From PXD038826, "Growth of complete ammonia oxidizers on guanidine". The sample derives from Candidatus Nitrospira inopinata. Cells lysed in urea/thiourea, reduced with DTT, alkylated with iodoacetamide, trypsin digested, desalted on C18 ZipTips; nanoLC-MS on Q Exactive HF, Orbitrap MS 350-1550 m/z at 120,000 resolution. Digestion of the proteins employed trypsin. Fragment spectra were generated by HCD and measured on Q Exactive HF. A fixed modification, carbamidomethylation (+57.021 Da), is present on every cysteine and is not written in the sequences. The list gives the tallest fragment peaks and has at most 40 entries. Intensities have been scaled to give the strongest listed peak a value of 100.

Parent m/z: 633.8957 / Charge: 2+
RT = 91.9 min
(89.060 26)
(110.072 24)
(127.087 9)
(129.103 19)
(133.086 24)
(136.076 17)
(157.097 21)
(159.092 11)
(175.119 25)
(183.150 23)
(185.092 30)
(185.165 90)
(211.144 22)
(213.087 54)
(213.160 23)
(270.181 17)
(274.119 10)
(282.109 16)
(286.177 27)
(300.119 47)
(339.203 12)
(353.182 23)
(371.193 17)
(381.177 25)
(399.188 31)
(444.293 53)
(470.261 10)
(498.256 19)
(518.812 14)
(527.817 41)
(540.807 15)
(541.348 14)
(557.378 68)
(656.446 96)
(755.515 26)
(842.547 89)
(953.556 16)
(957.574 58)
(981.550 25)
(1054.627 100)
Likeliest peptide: LVPDSVVIGLVR
Confidence in the match: secure, 99%
Other candidates: none close
PTMs: none; Monoisotopic mass: 1265.7707 Da; Mass error: +4.8 ppm; Backbone bonds with an ion: 8 of 11; Protein's organism: Candidatus Nitrospira; Observed mass: 1265.777 Da; Order not fixed by the main ion series: L1-V2, G9-V11
Peak annotations: 175.12 -> y1, 185.09 -> internal PD-CO, 185.17 -> a2, 213.09 -> internal PD, 213.16 -> b2, 270.18 -> internal VIG, 282.11 -> internal PDS-H2O, 286.18 -> internal SVV, 300.12 -> internal PDS, 399.19 -> internal VPDS, 444.29 -> y4, 498.26 -> internal PDSVV, 518.81 -> y10-H2O(2+), 527.82 -> y10(2+), 557.38 -> y5, 656.45 -> y6, 755.52 -> y7, 842.55 -> y8, 957.57 -> y9, 1054.63 -> y10